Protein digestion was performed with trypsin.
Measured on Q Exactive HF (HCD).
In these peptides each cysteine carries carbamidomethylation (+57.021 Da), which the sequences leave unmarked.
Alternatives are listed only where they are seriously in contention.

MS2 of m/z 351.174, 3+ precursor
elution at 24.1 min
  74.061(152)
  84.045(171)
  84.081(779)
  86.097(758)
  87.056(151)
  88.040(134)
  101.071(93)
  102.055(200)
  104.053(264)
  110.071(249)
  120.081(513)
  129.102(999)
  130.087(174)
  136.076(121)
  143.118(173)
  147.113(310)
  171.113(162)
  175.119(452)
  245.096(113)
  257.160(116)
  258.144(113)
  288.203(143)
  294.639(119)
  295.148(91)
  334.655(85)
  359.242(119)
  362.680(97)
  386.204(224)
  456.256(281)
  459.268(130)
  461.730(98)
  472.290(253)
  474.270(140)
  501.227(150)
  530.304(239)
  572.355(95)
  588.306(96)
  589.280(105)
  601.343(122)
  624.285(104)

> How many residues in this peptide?
Number of residues: 8.

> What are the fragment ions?
y1++ 74.061 | imm(E-H2O) 84.045 | imm(K-NH3) 84.081 | imm(D) 88.040 | imm(Q) 101.071 | imm(E) 102.055 | b2-H2O++ 120.081 | y1-H2O 129.102 | y1-NH3 130.087 | y1 147.113 | b2 257.160 | y2-NH3 258.144 | b3 386.204 | b4 501.227

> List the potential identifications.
{"KQEDFEQK": 0.90}